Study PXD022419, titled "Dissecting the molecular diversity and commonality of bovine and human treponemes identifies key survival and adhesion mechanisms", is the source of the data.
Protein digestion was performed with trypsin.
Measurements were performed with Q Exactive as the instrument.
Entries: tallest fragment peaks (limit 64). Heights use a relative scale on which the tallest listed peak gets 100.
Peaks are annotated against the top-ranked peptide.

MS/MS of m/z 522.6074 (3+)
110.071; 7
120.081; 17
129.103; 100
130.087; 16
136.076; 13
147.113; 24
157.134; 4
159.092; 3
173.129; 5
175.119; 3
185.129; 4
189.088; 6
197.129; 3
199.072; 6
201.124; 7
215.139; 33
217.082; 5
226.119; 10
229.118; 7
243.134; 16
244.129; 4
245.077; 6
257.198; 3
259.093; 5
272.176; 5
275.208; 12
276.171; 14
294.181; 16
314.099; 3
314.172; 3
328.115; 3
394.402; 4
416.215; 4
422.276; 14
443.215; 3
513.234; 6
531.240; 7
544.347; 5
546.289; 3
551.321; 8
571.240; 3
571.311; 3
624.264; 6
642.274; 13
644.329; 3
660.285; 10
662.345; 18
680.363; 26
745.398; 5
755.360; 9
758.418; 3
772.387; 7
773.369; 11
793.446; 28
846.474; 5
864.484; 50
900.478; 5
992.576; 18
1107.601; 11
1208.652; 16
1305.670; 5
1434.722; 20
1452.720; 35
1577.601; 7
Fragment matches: [(129.103, "y1-H2O"), (864.484, "y7"), (1452.720, "y12"), (215.139, "a2"), (793.446, "y6"), (680.363, "y5"), (147.113, "y1"), (1434.722, "y12-H2O"), (662.345, "y11++"), (992.576, "y8"), (120.081, "immonium F"), (1208.652, "y10"), (130.087, "y1-NH3"), (243.134, "b2"), (276.171, "FK internal"), (422.276, "y3"), (275.208, "y2"), (773.369, "b7"), (1107.601, "y9"), (755.360, "b7-H2O"), (551.321, "y4"), (245.077, "ED internal"), (199.072, "DT-H2O internal"), (189.088, "DT-CO internal"), (259.093, "EE internal"), (846.474, "y7-H2O"), (217.082, "DT internal"), (1305.670, "y11-H2O"), (185.129, "AI internal"), (244.129, "DK internal"), (157.134, "AI-CO internal"), (416.215, "TDKA internal"), (257.198, "y2-H2O"), (314.172, "AIE internal"), (443.215, "AIEE internal")]
Rank 1: IEDTDKAIEEFKK
Match confidence: 99%
Competing matches: none close
Theoretical neutral mass: 1564.7985 Da
Precursor mass error: +1.2 ppm
Share of listed intensity explained: 76%
Protein match: Tetratricopeptide repeat protein (FUT82_09805, A0A0B7GSI5)
Position in protein: 50-62
Precursor neutral mass: 1564.800 Da
Order taken from the database: none